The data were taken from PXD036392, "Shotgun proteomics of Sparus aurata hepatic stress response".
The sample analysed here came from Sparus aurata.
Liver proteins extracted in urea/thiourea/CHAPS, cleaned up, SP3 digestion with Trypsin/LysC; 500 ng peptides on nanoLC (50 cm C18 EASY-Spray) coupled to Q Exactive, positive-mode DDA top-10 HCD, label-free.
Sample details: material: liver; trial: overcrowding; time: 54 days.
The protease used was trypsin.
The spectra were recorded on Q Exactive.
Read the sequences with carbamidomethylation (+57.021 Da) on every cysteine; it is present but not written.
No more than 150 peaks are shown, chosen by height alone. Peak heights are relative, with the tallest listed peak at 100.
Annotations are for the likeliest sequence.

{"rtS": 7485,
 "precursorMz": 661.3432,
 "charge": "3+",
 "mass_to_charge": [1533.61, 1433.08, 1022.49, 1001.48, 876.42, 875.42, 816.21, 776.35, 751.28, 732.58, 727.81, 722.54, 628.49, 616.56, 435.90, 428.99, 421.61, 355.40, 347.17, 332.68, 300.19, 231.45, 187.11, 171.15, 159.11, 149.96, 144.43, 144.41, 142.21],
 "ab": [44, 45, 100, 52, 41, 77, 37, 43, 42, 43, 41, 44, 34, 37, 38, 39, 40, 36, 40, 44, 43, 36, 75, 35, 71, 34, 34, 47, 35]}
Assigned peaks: a2 (159.11), b2 (187.11), b3 (300.19), y6^2 (332.68)
Proposed peptides:
1. VSLDVDLWDKFSELSTK	60%
Measured neutral mass: 1981.008 Da